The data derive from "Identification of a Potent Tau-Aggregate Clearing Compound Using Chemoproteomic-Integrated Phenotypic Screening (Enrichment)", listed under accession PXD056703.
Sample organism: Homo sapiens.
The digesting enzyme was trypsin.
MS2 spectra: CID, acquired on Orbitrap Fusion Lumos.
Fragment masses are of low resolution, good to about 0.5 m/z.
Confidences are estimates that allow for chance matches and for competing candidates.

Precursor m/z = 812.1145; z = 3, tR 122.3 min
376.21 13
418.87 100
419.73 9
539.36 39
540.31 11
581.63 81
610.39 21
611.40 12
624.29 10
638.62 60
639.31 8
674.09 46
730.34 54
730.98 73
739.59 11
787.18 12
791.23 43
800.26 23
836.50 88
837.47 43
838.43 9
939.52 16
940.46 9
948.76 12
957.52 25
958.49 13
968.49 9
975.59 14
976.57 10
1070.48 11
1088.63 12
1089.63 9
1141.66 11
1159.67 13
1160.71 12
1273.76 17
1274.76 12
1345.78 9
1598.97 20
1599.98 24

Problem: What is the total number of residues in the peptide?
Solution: Peptide length = 21 residues.

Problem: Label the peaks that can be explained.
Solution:
- 376.21: y1
- 418.87: y5++
- 539.36: y2
- 540.31: y2 13C
- 581.63: y8++
- 610.39: y3
- 638.62: y9++
- 674.09: y10++
- 730.34: y11++
- 787.18: y12++
- 791.23: b16-H2O++
- 800.26: b16++
- 836.50: y5
- 939.52: b19-H2O++
- 948.76: b19++
- 957.52: b10-H2O
- 958.49: b10-H2O 13C
- 968.49: y16++
- 975.59: b10
- 976.57: b10 13C
- 1088.63: b11
- 1089.63: b11 13C
- 1141.66: b12-H2O
- 1159.67: b12
- 1273.76: b13
- 1274.76: b13 13C
- 1598.97: b16
- 1599.98: b16 13C

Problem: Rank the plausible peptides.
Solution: SLSVLSSSTIIANPDIPEAYK[TMT6plex] - near certain, 99%

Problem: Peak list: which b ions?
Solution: b10, b11, b12, b13, b16 and b19.